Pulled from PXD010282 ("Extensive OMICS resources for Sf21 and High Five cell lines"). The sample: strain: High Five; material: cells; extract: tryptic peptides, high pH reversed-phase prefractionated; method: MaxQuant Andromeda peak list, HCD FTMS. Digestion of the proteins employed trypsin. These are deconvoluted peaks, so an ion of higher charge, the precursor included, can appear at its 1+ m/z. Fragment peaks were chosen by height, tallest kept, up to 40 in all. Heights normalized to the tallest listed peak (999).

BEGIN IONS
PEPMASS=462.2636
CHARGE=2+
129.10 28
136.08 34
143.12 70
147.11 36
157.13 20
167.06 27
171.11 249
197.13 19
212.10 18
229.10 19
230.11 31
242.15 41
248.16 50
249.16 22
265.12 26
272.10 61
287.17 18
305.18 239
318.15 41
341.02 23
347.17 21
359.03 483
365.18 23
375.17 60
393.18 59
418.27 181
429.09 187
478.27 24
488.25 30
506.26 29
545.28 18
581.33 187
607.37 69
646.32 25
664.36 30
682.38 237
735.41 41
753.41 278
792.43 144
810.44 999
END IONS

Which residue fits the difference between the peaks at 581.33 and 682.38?
The gap amounts to 101.05; the matching residue is threonine (T) at residue mass 101.05.

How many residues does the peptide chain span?
The peptide is 9 residues long.

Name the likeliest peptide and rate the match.
LGATYIGTK
Estimated probability: 0.99

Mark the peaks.
810.44 = y8 | 753.41 = y7 | 171.11 = b2 | 305.18 = y3 | 682.38 = y6 | 581.33 = y5 | 418.27 = y4 | 792.43 = y8-H2O | 143.12 = a2 | 393.18 = int(GATY) | 248.16 = y2 | 735.41 = y7-H2O | 242.15 = b3 | 147.11 = y1 | 136.08 = imm Y | 230.11 = int(GAT) | 664.36 = y6-H2O | 488.25 = b5-H2O | 506.26 = b5 | 129.10 = y1-H2O | 265.12 = int(TY) | 478.27 = a5 | 212.10 = int(GAT-H2O) | 287.17 = y3-H2O

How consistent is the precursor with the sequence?
The calculated m/z comes out at 462.2635, for an error of +0.3 ppm.

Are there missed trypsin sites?
No, none.

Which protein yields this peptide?
Mitochondrial import receptor subunit TOM40 homolog 1 (LOC118280699, A0A2H1WBQ1, Spodoptera frugiperda), residues 82 to 90 (shared; other genes: 1).